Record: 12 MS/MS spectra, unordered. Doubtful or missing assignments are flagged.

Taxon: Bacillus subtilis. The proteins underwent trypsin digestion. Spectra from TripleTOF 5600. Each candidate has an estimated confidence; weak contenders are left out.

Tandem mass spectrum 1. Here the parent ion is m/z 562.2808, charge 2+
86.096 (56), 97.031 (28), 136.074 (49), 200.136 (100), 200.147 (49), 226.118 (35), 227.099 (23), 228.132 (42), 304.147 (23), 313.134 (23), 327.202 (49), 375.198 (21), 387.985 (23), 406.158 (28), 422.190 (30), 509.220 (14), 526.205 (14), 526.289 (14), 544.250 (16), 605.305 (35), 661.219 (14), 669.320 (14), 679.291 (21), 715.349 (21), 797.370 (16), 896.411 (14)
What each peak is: 375.198 = y3+ +NNK, 797.370 = y6+ +QFM(ox), 228.132 = b2+ +NL, 327.202 = b3+ +V, 605.305 = y5-CH4SO+, 200.136 = a2+, 86.096 = immonium L/I
What it could be:
1. NLVQFM(ox)NNK: 0.85

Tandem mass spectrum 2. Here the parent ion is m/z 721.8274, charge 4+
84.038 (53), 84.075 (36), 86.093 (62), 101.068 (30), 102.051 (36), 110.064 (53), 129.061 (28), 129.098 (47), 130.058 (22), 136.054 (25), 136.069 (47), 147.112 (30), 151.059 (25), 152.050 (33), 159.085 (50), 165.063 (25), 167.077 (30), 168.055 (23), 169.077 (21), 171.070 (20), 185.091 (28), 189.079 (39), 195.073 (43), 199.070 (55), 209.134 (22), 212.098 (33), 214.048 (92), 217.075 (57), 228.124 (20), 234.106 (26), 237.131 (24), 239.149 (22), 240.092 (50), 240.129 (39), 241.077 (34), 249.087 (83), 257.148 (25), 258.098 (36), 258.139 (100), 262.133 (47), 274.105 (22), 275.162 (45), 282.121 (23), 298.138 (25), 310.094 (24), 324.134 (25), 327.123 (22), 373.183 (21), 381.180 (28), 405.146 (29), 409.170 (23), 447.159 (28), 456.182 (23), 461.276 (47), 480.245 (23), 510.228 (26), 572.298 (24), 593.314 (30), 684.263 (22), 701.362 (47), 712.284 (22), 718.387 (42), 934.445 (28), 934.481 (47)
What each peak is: 147.112 = y1+ +K, 461.276 = y4+ +SVQ, 718.387 = y6+ +QE, 934.445 = y8+ +SE, 249.087 = b2+ +TM(ox), 572.298 = y5-H2O+, 185.091 = b2-CH4SO+, 447.159 = b4-H2O+
What it could be:
1. TM(ox)TDGYDSWWHVGVAEVSEQESVQK: 0.60

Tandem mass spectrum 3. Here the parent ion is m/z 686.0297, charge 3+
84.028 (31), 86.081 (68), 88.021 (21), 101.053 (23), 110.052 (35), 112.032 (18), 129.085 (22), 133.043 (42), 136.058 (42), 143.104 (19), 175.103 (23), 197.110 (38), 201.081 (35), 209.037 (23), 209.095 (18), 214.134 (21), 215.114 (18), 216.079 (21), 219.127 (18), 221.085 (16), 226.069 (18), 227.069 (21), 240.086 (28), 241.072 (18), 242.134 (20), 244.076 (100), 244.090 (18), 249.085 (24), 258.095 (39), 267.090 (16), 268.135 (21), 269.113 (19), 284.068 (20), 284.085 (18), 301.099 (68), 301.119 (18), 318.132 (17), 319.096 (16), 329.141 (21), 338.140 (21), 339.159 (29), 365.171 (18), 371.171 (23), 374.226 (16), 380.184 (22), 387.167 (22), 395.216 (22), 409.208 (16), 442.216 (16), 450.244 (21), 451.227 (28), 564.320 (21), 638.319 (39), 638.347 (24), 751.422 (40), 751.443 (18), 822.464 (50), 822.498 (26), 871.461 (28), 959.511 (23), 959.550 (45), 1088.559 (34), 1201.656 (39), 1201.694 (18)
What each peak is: 450.244 = y3+ +FQR, 638.319 = y5+ +ST, 751.422 = y6+ +I, 822.464 = y7+ +A, 959.511 = y8+ +H, 1088.559 = y9+ +E, 1201.656 = y10+ +L, 244.090 = b2+ +DQ, 301.119 = b3+ +G, 227.069 = b2-NH3+, 284.085 = b3-NH3+
What it could be:
1. DQGLAEQILEHAISTFQR: 0.90

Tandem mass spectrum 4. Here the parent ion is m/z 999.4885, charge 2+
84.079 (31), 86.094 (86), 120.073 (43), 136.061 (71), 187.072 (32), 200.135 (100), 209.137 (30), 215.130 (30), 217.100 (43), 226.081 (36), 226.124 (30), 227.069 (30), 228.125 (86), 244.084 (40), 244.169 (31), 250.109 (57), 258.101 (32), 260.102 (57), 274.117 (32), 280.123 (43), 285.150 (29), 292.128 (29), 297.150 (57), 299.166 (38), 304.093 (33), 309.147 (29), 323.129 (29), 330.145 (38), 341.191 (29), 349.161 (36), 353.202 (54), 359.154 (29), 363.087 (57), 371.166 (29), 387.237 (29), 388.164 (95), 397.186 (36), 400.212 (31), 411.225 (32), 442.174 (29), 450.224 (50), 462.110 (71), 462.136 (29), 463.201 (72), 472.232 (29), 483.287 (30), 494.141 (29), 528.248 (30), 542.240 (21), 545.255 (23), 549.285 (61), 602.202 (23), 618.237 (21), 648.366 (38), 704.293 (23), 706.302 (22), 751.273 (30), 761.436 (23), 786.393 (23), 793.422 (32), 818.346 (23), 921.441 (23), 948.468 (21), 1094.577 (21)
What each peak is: 450.224 = y4+, 549.285 = y5+ +V, 761.436 = y7+ +LV, 388.164 = b3+ +NIC(cam), 86.094 = immonium L/I
What it could be:
1. NIC(cam)VIGSC(cam)SMDLVVTSDK: 0.90

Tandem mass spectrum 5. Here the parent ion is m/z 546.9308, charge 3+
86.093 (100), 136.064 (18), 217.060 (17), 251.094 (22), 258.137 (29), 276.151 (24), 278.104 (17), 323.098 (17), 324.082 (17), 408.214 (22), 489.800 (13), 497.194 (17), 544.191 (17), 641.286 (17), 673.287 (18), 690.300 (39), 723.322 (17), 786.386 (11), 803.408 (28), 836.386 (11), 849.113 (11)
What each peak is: 276.151 = y2+ +EK, 690.300 = y6+, 723.322 = b6+, 836.386 = b7+ +I, 673.287 = y6-NH3+
What it could be:
1. LYNQGM(ox)ILGENNEK: 0.90

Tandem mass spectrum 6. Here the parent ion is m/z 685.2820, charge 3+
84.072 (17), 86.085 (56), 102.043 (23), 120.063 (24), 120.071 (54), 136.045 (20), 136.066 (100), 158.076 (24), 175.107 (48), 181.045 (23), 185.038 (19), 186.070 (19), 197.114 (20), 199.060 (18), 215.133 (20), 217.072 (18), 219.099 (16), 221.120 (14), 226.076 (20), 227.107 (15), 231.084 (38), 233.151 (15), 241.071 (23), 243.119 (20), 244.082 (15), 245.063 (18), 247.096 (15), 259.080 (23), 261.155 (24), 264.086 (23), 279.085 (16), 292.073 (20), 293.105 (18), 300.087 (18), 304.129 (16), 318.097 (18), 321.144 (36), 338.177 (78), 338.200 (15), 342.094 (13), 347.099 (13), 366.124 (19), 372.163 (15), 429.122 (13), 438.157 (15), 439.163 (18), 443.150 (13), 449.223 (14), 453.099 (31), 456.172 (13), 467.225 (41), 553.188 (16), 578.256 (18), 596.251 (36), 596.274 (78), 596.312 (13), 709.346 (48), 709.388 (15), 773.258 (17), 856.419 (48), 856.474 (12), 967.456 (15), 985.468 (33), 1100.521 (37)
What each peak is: 338.177 = y2+ +YR, 467.225 = y3+ +E, 596.274 = y4+ +E, 709.346 = y5+ +L, 856.419 = y6+ +F, 985.468 = y7+ +E, 449.223 = y3-H2O+, 578.256 = y4-H2O+, 967.456 = y7-H2O+, 456.172 = b4-H2O+, 773.258 = b7-H2O+
What it could be:
1. ENTEDDSYDEFLEEYR: 0.90

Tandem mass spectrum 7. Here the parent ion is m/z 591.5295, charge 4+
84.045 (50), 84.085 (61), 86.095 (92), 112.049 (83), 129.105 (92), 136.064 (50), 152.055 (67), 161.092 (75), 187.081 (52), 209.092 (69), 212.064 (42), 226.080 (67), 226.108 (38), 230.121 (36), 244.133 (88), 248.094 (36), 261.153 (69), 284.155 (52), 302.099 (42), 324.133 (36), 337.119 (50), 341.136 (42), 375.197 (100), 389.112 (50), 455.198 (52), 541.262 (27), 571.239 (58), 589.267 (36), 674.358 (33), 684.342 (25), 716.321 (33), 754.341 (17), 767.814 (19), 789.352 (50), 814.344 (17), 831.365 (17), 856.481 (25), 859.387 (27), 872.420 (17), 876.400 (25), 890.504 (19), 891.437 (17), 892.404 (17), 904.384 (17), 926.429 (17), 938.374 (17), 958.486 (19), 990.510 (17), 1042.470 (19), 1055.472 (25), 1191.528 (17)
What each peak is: 261.153 = y2+ +NK, 375.197 = y3+ +N, 674.358 = y6+ +ADI, 876.400 = y8+ +SD, 789.352 = b7+, 244.133 = y2-NH3+, 859.387 = y8-NH3+, 284.155 = b3-H2O+, 161.092 = a2+, 84.045 = immonium E-H2O, 86.095 = immonium L/I
What it could be:
1. TSLDKDETQNQNLSDADINNK: 0.90

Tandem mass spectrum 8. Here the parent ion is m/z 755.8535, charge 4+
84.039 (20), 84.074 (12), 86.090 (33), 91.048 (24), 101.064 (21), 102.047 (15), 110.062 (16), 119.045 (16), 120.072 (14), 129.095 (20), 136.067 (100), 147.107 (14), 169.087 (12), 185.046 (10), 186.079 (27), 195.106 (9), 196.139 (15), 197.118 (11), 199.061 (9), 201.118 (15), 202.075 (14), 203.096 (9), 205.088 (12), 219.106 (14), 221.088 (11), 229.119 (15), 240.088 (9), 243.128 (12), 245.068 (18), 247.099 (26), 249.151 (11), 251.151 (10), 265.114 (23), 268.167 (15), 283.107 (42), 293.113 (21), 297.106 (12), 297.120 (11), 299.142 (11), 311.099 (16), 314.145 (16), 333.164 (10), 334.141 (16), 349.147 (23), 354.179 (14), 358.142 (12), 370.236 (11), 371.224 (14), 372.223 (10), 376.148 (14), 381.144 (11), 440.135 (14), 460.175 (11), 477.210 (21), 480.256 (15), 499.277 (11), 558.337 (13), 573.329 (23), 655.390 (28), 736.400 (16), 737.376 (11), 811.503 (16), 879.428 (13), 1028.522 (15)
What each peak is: 573.329 = y5+, 736.400 = y6+ +Y, 1028.522 = y8+ +YE, 371.224 = y3-NH3+, 376.148 = b3-CH4SO+, 283.107 = a2+
What it could be:
1. M(ox)YETEGFKLEDILDEYYEYGQQIK: 0.60

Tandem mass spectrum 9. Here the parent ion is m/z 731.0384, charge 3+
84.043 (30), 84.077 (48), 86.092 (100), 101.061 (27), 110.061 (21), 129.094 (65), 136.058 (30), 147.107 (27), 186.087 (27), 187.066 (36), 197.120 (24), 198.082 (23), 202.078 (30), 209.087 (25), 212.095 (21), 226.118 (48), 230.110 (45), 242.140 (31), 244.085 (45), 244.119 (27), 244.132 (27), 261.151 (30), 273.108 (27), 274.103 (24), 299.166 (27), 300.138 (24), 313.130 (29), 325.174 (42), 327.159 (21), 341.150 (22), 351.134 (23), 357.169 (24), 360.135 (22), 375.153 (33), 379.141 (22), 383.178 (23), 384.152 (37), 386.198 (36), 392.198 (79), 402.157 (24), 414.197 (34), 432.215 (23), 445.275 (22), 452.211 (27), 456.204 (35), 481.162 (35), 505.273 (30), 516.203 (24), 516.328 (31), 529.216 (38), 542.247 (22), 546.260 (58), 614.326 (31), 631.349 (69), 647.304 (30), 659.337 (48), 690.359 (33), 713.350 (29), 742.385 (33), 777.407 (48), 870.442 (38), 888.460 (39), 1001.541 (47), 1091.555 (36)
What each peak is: 261.151 = y2+ +NK, 392.198 = y3+ +M, 505.273 = y4+ +I, 690.359 = y6+ +GQ, 777.407 = y7+ +S, 244.132 = b2+ +DK, 432.215 = b4+ +TS, 546.260 = b5+ +N, 659.337 = b6+ +I, 888.460 = b8+ +TQ, 1001.541 = b9+ +L, 226.118 = b2-H2O+, 414.197 = b4-H2O+, 529.216 = b5-NH3+, 742.385 = b7-H2O+, 870.442 = b8-H2O+, 631.349 = a6+
What it could be:
1. DKTSNITQLVADQSGQIMNK: 0.99

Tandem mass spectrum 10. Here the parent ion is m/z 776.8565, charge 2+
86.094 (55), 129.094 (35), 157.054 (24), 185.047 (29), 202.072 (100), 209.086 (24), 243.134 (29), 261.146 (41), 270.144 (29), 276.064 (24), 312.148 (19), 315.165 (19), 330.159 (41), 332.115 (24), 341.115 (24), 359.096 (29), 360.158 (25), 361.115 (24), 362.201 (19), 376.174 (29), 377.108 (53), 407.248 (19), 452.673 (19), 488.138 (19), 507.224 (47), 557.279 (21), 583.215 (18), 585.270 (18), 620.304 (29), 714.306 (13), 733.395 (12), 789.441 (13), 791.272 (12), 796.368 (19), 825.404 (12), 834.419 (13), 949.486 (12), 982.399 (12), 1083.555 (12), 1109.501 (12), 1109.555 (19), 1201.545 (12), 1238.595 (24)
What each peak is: 507.224 = y4+, 620.304 = y5+ +I, 733.395 = y6+ +L, 1109.501 = y9+ +C(cam)DT, 315.165 = b3+ +SNI, 86.094 = immonium L/I
What it could be:
1. SNIEC(cam)DTLIMDNK: 0.90

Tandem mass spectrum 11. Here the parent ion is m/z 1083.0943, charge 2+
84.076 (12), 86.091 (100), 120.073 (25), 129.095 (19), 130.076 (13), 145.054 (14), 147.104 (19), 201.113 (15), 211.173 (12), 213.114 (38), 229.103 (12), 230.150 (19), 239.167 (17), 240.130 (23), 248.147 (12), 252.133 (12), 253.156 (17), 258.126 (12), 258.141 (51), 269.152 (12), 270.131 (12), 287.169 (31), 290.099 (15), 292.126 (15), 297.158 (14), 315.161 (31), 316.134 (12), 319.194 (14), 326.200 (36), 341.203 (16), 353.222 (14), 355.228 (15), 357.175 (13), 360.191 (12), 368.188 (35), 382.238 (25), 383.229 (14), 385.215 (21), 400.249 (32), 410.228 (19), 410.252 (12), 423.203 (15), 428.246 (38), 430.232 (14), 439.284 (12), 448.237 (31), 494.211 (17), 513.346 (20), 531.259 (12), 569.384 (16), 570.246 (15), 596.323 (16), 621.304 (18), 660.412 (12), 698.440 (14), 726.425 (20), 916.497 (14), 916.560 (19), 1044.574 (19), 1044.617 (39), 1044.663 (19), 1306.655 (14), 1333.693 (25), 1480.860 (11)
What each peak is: 319.194 = y3+ +ATK, 448.237 = y4+ +E, 1044.617 = y9+, 1333.693 = y12+ +SSD, 258.141 = b3+ +SGL, 428.246 = b5+ +LG, 430.232 = y4-H2O+, 240.130 = b3-H2O+, 353.222 = b4-H2O+, 230.150 = a3+, 400.249 = a5+, 292.126 = int. SGF, 315.161 = int. GISG, 385.215 = int. DLR
What it could be:
1. SGLLGISGFSSDLRDIVEATK: 0.90

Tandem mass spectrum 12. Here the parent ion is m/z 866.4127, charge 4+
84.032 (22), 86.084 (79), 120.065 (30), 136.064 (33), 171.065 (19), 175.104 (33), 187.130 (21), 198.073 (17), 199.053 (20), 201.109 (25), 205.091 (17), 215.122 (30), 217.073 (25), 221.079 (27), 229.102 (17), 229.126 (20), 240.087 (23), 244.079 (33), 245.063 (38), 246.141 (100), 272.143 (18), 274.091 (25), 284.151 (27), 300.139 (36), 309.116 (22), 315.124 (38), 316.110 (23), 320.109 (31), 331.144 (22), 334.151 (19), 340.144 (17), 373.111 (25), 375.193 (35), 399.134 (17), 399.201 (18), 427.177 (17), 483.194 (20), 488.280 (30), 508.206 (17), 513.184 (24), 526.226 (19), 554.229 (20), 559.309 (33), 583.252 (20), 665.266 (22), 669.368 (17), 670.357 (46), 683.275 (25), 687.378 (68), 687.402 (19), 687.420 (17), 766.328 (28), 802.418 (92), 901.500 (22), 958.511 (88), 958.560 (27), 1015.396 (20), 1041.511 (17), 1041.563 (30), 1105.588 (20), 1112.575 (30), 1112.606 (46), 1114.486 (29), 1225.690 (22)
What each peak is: 375.193 = y3+ +EAR, 488.280 = y4+ +L, 559.309 = y5+ +A, 687.378 = y6+ +Q, 802.418 = y7+ +D, 901.500 = y8+ +V, 958.511 = y9+ +G, 483.194 = b4+, 554.229 = b5+ +A, 683.275 = b6+ +E, 1015.396 = b9+ +TC(cam)A, 229.126 = y2-NH3+, 669.368 = y6-H2O+, 670.357 = y6-NH3+, 1112.575 = y11-CH4SO+, 665.266 = b6-H2O+, 331.144 = int. C(cam)AV
What it could be:
1. YGFDAETC(cam)AVLTSIDEQSADIAM(ox)GVDQALEAR: 0.90